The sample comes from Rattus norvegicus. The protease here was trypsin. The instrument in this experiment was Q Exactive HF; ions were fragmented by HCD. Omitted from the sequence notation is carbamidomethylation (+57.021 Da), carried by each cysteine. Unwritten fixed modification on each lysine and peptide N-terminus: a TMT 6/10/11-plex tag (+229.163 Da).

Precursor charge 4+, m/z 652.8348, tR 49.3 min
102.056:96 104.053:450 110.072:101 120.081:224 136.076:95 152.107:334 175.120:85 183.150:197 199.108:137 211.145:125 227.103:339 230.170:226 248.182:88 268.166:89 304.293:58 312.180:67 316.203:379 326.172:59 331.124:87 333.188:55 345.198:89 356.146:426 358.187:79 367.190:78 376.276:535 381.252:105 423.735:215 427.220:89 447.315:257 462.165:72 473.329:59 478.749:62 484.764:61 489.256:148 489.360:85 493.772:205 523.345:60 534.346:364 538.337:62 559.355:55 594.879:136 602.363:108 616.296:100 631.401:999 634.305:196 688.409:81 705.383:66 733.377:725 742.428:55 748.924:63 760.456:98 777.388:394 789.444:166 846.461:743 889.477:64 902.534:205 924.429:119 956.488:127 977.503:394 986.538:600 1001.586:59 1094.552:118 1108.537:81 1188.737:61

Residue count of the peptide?
Its length is 21 residues.

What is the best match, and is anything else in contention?
N[Deamidated]GMTVLMMGSADALPEEPSAK (very high)

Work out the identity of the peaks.
y4	631.40
b6	846.46
b5	733.38
y7	986.54
y1	376.28
Imm-M	104.05
int. PEE	356.15
b7	977.50
y4++	316.20
y3	534.35
int. PE	227.10
y2	447.32
whole tag	230.17
y7++	493.77
int. LP-CO	183.15
b4	634.31
int. PE-CO	199.11
int. LP	211.15
b4-H2O	616.30
Imm-E	102.06
b1	345.20
int. GSAD	331.12
b8	1108.54
a5	705.38
y6	889.48
y7-H2O++	484.76
y5-H2O	742.43

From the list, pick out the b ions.
b1, b4, b5, b6, b7 and b8.

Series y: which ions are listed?
y1, y2, y3, y4, y6 and y7.

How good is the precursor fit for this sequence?
m/z calculated: 652.8323. Resulting error: +3.9 ppm.